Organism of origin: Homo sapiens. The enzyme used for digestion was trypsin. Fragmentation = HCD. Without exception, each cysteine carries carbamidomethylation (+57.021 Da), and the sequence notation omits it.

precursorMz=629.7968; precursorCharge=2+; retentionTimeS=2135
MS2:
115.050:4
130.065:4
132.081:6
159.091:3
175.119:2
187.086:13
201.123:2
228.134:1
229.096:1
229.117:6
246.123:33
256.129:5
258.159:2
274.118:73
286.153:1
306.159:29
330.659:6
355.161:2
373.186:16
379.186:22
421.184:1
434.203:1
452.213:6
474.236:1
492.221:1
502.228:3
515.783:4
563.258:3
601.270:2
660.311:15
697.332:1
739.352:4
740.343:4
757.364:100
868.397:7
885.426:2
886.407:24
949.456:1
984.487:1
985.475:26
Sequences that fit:
1. SWVQ[Deamidated]PPAADMR - confident
Chemical formula: C55H83N15O17S; Precursor error: -1.7 ppm; Precursor neutral mass: 1257.579 Da; Residues the ladder does not order: S1-W2
What each peak is: 175.119 y1, 306.159 y2, 421.184 y3, 492.221 y4, 563.258 y5, 660.311 y6, 330.659 y6^2, 757.364 y7, 379.186 y7^2, 886.407 y8, 985.475 y9, 274.118 b2, 373.186 b3, 502.228 b4, 739.352 y7-18, 740.343 y7-17, 868.397 y8-18, 246.123 a2, 474.236 a4, 201.123 internal VQ[Deamidated]-28, 229.117 internal VQ[Deamidated], 258.159 internal WV-28, 286.153 internal WV, 355.161 internal PAAD, 452.213 internal PPAAD, 159.091 imm W